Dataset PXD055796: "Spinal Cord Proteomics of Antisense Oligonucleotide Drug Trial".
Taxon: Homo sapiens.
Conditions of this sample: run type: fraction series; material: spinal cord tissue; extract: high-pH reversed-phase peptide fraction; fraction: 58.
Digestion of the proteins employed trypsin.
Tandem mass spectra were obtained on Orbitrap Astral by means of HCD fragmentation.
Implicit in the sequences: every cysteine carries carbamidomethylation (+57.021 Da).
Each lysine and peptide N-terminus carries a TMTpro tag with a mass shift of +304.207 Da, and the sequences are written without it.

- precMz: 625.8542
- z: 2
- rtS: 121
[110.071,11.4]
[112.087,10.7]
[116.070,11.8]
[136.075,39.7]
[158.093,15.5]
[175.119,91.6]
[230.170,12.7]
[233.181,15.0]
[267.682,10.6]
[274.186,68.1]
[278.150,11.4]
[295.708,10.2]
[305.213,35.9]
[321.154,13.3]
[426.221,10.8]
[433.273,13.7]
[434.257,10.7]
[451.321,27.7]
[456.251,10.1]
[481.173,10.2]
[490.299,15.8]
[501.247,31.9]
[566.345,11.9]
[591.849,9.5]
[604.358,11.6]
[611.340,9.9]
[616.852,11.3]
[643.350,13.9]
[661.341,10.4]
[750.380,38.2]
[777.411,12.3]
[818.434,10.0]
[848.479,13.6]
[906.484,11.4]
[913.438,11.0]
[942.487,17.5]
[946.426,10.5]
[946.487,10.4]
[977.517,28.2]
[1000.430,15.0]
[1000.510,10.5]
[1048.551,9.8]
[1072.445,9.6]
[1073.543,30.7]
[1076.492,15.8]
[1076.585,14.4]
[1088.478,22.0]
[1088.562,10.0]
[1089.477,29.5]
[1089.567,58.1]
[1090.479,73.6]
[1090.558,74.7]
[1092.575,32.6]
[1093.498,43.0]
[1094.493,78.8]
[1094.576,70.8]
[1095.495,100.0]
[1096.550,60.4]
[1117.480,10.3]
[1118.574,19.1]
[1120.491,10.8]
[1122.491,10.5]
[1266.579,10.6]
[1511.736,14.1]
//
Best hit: GAGTGLSEVR, probability 0.99
Elemental formula: C46[13C]7H92N14[15N]2O18; Mass error: -1.0 ppm; Backbone bonds with an ion: 5 of 9; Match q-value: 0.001; Protein's organism: Homo sapiens; Order not fixed by the main ion series: G1-A2, T4-S7
Ion assignments:
R-NH3 immonium 112.087
y1-NH3 158.093
y1 175.119
y2 274.186
tag ion 305.213
b2 433.273
b3 490.299
prec-H2O²⁺ 616.852
y6-NH3 643.350
y8 818.434
b7 848.479
b8 977.517
b9 1076.585